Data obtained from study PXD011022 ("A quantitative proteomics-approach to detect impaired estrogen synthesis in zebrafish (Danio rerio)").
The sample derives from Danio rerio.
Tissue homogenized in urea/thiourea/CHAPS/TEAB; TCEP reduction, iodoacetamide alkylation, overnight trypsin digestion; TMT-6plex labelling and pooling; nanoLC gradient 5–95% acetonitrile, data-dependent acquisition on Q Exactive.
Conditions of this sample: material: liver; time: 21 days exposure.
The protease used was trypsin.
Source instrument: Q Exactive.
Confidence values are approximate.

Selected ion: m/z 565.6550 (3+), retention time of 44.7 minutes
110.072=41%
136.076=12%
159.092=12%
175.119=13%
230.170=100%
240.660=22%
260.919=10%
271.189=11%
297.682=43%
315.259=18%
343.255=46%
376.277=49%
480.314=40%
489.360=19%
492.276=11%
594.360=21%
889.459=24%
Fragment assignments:
110.072	immonium H
159.092	immonium W
175.119	y1
230.170	intact tag
240.660	b2++
297.682	b3++
315.259	a1
343.255	b1
480.314	b2
594.360	b3
889.459	y7
Sequence: [TMT6plex]-LHNVIWTNELAR (prob. 0.90)
Mods: a TMT 6/10/11-plex tag on the N-terminus
Bond coverage: 5 of 11
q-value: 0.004
Taxon: Danio rerio